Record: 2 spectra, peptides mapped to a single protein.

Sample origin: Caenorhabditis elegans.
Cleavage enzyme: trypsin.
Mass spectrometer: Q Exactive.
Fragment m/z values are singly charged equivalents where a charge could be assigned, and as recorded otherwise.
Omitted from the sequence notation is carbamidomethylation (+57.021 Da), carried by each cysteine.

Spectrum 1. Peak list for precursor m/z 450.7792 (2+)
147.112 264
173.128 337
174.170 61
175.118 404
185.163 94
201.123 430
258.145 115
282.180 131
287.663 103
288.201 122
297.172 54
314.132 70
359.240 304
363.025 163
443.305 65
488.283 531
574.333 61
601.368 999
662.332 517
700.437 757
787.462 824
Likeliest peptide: LSVLEAIR
ID confidence: very strong
Labelled peaks:
mz,ion
601.37,y5
787.46,y7
700.44,y6
488.28,y4
201.12,b2
175.12,y1
173.13,a2
359.24,y3
282.18,b3-18
288.20,y2

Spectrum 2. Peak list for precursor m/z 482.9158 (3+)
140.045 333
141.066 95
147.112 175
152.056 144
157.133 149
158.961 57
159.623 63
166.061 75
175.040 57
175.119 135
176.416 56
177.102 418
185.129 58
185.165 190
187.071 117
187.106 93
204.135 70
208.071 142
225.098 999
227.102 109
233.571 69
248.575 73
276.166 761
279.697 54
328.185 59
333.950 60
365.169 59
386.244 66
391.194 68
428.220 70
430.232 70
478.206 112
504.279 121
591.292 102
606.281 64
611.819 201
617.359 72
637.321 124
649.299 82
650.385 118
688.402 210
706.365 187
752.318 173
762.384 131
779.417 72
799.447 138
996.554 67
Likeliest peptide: SHPEIEHLLDTR
ID confidence: very strong
Labelled peaks:
mz,ion
225.10,b2
276.17,y2
611.82,y10(2+)
175.12,y1
504.28,y4
617.36,y5
391.19,y3
996.55,y8

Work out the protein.
Ribosomal RNA-processing protein 12-like conserved domain-containing protein (CELE_Y46E12BL.2, Q965N8).

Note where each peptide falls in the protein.
LSVLEAIR (702-709), SHPEIEHLLDTR (797-808).

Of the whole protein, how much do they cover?
Out of 1334 residues, 20; that is 1%.